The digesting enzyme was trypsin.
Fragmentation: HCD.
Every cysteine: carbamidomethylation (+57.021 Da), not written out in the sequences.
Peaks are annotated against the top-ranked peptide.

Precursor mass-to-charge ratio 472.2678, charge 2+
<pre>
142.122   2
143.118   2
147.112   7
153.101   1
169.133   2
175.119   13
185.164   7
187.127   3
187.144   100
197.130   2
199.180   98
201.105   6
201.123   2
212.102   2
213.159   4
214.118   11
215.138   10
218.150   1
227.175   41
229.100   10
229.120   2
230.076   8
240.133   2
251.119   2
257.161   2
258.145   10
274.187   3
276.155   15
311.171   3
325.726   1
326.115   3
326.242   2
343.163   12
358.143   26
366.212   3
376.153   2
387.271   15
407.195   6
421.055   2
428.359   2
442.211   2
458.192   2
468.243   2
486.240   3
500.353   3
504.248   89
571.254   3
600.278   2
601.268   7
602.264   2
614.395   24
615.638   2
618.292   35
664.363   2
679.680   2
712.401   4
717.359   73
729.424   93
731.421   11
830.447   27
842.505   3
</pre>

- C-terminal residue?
  That is lysine (K).

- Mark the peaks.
  147.112: y(1), 276.155: y(2), 407.195: y(3), 504.248: y(4), 618.292: y(5), 717.359: y(6), 830.447: y(7), 227.175: b(2), 326.242: b(3), 258.145: y(2)-H2O, 486.240: y(4)-H2O, 600.278: y(5)-H2O, 601.268: y(5)-NH3, 199.180: a(2), 185.164: int. LV-CO, 201.105: int. PM-CO, 212.102: int. NP, 213.159: int. LV, 214.118: int. VN, 229.100: int. PM, 311.171: int. VNP, 358.143: int. PME, 442.211: int. VNPM

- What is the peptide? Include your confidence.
  LLVNPMEK
Match confidence: 99%
Close rivals: none
Likely interfering peptide: TIDNIIVR (2+, m/z 472.28): 175.119: y(1), 215.138: b(2), 274.187: y(2), 387.271: y(3), 500.353: y(4), 614.395: y(5), 729.424: y(6), 842.505: y(7)